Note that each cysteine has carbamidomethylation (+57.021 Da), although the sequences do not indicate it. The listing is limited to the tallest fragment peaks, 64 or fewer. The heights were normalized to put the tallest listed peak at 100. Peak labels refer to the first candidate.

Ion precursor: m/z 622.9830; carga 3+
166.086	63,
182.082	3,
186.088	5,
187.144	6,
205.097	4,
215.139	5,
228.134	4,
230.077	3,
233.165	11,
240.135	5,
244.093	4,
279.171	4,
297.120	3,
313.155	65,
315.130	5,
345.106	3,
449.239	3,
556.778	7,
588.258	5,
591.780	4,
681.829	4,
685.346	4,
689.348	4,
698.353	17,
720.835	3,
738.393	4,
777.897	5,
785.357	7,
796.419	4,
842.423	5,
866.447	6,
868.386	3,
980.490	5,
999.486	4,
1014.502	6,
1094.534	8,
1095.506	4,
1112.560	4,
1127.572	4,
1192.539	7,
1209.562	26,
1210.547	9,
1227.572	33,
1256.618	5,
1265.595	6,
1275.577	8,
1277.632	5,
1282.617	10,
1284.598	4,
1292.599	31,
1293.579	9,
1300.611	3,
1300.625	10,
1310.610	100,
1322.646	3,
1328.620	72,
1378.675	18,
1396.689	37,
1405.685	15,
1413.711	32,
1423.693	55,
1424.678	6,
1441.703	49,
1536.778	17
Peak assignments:
166.09 → y1
313.16 → y2
186.09 → b2
315.13 → b3
556.78 → b10++
1227.57 → b11
1328.62 → b12
1441.70 → b13
777.90 → b14++
297.12 → b3-H2O
738.39 → b7-NH3
866.45 → b8-NH3
980.49 → b9-NH3
1094.53 → b10-H2O
1209.56 → b11-H2O
1210.55 → b11-NH3
1310.61 → b12-H2O
1423.69 → b13-H2O
1424.68 → b13-NH3
1536.78 → b14-H2O
842.42 → b15-H2O++
1300.63 → a12
1413.71 → a13
187.14 → internal-TI-CO
215.14 → internal-TI
228.13 → internal-VQ
230.08 → internal-ND
345.11 → internal-NDD
Interpretation: QGEKGRVQNDDTIIFF
Reliability: 99%
Modified residues: none; Theoretical neutral mass: 1865.9272 Da; Mass error: -0.0 ppm; Matched intensity: 69%; Backbone bonds with an ion: 8 of 15; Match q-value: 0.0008; Protein: 2,3-bisphosphoglycerate-independent phosphoglycerate mutase (ipgm-1, G5EFZ1); Residues: 266-281; Species: Caenorhabditis elegans; Order not shown by the fragments: Q1-G2, K4-D10

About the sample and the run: The sample analysed here came from Caenorhabditis elegans. The sample: strain: syp-4::ha(ie29); gfp::cosa-1(meIs8); genotype: HA-tagged SYP-4, GFP-tagged COSA-1; material: meiotic nuclei from germline; time: young adult (48 hours after L1); medium: peptone-enriched nematode growth medium with E. coli OP50; treatment: bait: anti-HA antibody (SYP-4::HA); extract: anti-HA immunoprecipitation, in-gel digestion. Protein cleavage by chymotrypsin.